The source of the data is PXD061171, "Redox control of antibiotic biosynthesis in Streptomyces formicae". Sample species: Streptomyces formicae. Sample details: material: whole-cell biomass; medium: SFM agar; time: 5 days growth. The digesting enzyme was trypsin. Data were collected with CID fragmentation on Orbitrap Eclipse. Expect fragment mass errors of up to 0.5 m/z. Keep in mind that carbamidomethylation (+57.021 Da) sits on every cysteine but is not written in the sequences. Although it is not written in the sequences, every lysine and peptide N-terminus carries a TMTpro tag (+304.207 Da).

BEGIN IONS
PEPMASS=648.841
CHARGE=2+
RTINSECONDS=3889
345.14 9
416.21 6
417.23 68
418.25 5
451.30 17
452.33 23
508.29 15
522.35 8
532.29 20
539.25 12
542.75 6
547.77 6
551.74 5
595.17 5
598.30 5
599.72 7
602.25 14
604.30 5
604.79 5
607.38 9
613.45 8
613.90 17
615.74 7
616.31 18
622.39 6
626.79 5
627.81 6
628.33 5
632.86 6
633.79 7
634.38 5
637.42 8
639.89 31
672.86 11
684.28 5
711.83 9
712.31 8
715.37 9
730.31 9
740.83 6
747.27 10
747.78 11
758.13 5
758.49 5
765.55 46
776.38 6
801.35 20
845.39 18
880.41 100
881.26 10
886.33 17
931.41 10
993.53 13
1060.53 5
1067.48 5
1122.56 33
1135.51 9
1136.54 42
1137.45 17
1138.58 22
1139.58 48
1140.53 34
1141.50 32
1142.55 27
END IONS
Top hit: FSPEDLER - 99%
Calculated monoisotopic mass: 1295.6682 Da
Bonds covered: 6 of 7
Stretches of unproven order: P3-E4
Fragment assignments:
y3 417.23
y4 532.29
y6 758.49
y7 845.39
b1 452.33
b2 539.25
b4 765.55
b5 880.41
b6 993.53
b7 1122.56
precursor-H2O^2+ 639.89
y3 isotope 418.25
b5 isotope 881.26